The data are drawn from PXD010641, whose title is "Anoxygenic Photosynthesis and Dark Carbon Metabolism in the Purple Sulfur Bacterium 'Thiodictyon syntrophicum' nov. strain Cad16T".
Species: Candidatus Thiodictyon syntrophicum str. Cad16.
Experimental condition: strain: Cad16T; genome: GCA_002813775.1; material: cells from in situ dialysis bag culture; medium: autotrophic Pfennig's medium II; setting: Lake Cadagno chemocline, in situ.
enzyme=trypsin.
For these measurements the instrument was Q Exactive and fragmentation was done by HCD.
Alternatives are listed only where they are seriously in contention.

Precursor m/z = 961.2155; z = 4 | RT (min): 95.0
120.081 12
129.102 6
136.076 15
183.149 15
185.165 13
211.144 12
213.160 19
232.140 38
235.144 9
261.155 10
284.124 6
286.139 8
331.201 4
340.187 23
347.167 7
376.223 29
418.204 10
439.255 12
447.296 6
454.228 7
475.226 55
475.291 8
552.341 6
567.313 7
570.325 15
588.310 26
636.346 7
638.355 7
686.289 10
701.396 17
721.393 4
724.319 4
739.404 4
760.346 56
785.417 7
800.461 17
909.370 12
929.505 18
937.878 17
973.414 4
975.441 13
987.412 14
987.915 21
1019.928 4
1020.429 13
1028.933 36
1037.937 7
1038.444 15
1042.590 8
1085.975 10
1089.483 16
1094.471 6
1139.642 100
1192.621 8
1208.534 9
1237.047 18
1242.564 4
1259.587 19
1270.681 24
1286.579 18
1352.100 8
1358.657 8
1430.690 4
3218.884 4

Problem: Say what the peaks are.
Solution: y2 (232.140), y3 (347.167), y4 (418.204), y5 (475.226), y6 (588.310), y7 (701.396), y8 (800.461), y9 (929.505), y10 (1042.590), y11 (1139.642), y11++ (570.325), y12 (1270.681), b16++ (909.370), b17++ (937.878), b18++ (987.412), b19++ (1037.937), b20++ (1094.471), b22++ (1208.534), b23++ (1237.047), b24++ (1286.579), b25++ (1352.100), b3-CH4SO (284.124), b19-H2O++ (1028.933), PL-CO internal (183.149), VL-CO internal (185.165), PL internal (211.144), VL internal (213.160), EGV internal (286.139), PLE internal (340.187), PLEV internal (439.255), PLEVL internal (552.341), imm Y (136.076), b18++ 13C (987.915), b19++ 13C (1038.444)

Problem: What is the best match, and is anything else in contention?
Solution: EAM[Oxidation]TASEHEVHDATYEGVTILDGVMPLEVLLGADGR (high, 98%)

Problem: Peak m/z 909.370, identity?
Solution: For m/z 909.370, the assignment is b16++: the first 16 residues (EAMTASEHEVHDATYE), charge 2+.

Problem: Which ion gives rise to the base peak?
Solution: The peak at m/z 1139.642 is assigned to y11, which represents the last 11 residues (PLEVLLGADGR), charge 1+.